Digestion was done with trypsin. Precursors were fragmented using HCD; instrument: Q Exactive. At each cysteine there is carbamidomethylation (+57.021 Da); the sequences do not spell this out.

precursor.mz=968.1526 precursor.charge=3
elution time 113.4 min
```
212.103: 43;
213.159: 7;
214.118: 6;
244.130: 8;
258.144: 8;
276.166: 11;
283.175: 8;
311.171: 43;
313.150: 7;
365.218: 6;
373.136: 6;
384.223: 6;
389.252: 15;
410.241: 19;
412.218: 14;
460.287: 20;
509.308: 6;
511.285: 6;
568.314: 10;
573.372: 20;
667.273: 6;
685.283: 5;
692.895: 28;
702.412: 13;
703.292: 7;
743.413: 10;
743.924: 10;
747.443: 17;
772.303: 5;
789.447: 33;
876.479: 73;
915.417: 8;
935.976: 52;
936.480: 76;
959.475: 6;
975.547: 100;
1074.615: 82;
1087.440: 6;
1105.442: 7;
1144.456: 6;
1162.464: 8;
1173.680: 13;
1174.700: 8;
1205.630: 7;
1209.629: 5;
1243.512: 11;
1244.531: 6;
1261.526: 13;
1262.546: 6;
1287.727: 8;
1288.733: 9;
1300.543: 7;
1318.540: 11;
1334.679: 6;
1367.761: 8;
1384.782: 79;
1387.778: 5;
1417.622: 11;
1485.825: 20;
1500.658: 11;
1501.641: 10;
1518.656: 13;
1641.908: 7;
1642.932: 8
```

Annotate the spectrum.
  276.166 y2 +TR
  389.252 y3 +L
  460.287 y4 +A
  573.372 y5 +L
  702.412 y6 +E
  789.447 y7 +S
  876.479 y8 +S
  975.547 y9 +V
  1074.615 y10 +V
  1173.680 y11 +V
  1287.727 y12 +N
  1384.782 y13 +P
  692.895 y13++
  1485.825 y14 +T
  743.413 y14++
  1641.908 y16 +GV
  244.130 b3 +SVG
  703.292 b8
  1105.442 b11 +SWE
  1162.464 b12 +G
  1261.526 b13 +V
  1318.540 b14 +G
  1417.622 b15 +V
  1518.656 b16 +T
  1367.761 y13-NH3
  685.283 b8-H2O
  772.303 b9-H2O
  1087.440 b11-H2O
  1144.456 b12-H2O
  1243.512 b13-H2O
  1300.543 b14-H2O
  1500.658 b16-H2O
  212.103 int(PN)
  214.118 int(NV)
  258.144 int(GVT)
  311.171 int(PNV)
  313.150 int(TPN)
  373.136 int(GAED)
  410.241 int(PNVV)
  412.218 int(VTPN)
  509.308 int(PNVVV)
  1288.733 y12 isotope

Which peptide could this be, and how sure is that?
SVGAEDGSSWEGVGVTPNVVVSSELALTR
Reliability: very high

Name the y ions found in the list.
y2, y3, y4, y5, y6, y7, y8, y9, y10, y11, y12, y13, y14 and y16.